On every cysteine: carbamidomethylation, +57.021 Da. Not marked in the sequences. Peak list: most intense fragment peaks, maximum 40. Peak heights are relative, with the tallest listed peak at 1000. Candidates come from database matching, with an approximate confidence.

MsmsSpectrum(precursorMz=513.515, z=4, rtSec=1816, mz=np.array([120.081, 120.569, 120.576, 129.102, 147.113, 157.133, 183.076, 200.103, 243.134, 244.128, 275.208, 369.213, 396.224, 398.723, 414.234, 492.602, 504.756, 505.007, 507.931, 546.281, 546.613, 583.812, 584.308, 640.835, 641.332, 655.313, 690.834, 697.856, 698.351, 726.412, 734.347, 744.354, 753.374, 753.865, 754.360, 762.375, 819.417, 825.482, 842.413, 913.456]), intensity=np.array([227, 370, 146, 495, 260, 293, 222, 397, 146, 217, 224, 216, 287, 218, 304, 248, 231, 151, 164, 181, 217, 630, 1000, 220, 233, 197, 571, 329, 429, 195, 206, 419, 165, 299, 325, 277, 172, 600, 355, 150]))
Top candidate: QTAIIEN(+0.98)NPSHLEQAEKK [very low] or QTAIIENN(+0.98)PSHLEQAEKK [very low] or QTAIIENNPSHLEQ(+0.98)AEKK [very low]
Too few site-determining ions to place the modification firmly.
Protein: Chromosome condensation protein dpy-27 (dpy-27, P48996)
Position in protein: 935-952
Labelled peaks (top candidate): {"y1-18": 129.102, "y1": 147.113, "y2": 275.208, "b4-18": 396.224, "b4": 414.234, "y14(3+)": 546.613, "y10(2+)": 583.812, "y15(3+)": 584.308, "y11(2+)": 640.835, "y11(2+) 13C": 641.332, "y12(2+)": 698.351, "b7-18": 753.374, "y13-18(2+)": 753.865, "b7-17": 754.360, "y14(2+)": 819.417}

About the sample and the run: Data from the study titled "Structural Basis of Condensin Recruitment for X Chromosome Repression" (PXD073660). In terms of species, the sample is from Caenorhabditis elegans. Recorded for this sample: treatment: BS3 cross-linking; dose: 0.5 mM BS3; extract: in-gel trypsin digest of cross-linked bands. Protease for the digest: trypsin. Mass spectrometer: Orbitrap Ascend.